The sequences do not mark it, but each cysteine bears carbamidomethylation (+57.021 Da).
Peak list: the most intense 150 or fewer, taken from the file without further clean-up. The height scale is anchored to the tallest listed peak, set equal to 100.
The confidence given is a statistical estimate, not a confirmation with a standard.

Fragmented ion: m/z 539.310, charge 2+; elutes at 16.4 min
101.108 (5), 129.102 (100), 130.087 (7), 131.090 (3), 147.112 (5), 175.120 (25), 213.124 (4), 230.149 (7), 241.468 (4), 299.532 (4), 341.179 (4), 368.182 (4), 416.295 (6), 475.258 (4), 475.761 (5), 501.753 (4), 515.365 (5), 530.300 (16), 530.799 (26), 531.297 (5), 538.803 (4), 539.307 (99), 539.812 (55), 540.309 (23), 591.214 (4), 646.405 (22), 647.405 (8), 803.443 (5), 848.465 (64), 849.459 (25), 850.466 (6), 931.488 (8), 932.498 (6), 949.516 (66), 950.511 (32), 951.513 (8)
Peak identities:
| m/z | ion |
|---|---|
| 101.108 | a1+ |
| 175.120 | y1+ |
| 213.124 | b2-NH3+ |
| 230.149 | b2+ |
| 416.295 | y3+ |
| 475.258 | y8++ |
| 515.365 | y4+ |
| 530.300 | prec-H2O++ |
| 530.799 | prec-NH3++ |
| 531.297 | prec-NH3++ isotope |
| 539.307 | prec++ |
| 539.812 | prec++ isotope |
| 540.309 | prec++ 2nd isotope |
| 646.405 | y5+ |
| 647.405 | y5+ isotope |
| 848.465 | y7+ |
| 931.488 | y8-H2O+ |
| 932.498 | y8-H2O+ isotope |
| 949.516 | y8+ |
| 950.511 | y8+ isotope |
| 951.513 | y8+ 2nd isotope |
Peptide call: KTSDMVLKR (99%)
Chemical formula: C45H84N14O14S; Calculated monoisotopic mass: 1076.6012 Da; Matched intensity: 73%; Bonds covered: 6 of 8; From protein: Kinetochore-associated protein NSL1 homolog (NSL1, Q96IY1); Protein positions: 250-258; Measured neutral mass: 1076.605 Da

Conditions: The biological source of the sample is Homo sapiens. HLA class I peptidomes were profiled by immunoprecipitation and LC-MS/MS across several cancer cell lines and primary fibroblasts to examine how protein abundance and turnover shape antigen presentation. Peptides from multiple allelic binding specificities were identified, and binding motifs were determined. Sample conditions: strain: SUP-B15; material: cells; extract: HLA class I bound peptides (immunoprecipitation); method: Q Exactive. The peptide ions were fragmented by HCD.